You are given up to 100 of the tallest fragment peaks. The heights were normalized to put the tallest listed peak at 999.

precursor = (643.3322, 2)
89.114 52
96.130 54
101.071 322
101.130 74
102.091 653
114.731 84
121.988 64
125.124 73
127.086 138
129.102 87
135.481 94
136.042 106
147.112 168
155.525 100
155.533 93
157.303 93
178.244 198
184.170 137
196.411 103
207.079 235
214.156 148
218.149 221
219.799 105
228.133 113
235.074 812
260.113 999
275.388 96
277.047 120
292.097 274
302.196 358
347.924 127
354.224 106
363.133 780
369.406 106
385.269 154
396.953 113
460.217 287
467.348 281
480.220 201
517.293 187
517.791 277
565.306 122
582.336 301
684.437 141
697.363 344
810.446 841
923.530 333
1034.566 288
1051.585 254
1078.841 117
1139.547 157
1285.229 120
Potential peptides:
1) AM[Dioxidation]QIIDNHLAK - fairly confident
Molecular formula: C54H92N16O18S
Calculated mass: 1284.6496 Da
Intensity explained: 50%
Bond coverage: 7 of 10
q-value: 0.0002
Order not shown by the fragments: A1-M2, N7-L9
Peaks accounted for:
mz,ion
101.071,Q immonium
129.102,y1-H2O
147.112,y1
207.079,a2
218.149,y2
235.074,b2
292.097,M[Dioxidation]Q internal
363.133,b3
480.220,IDNH internal
517.293,y9-H2O++
565.306,y5-NH3
582.336,y5
697.363,y6
810.446,y7
923.530,y8
1034.566,y9-NH3
1051.585,y9
1139.547,b10

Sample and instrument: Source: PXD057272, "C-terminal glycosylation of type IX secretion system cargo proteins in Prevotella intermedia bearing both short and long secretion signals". Organism(s): Prevotella intermedia ATCC 25611 = DSM 20706. Sample details: strain: ATCC 25611; medium: brain-heart infusion and tryptic soy broth with hemin, vitamin K and cysteine; time: 24 h growth. Enzyme: trypsin. Measured on Orbitrap Fusion Lumos.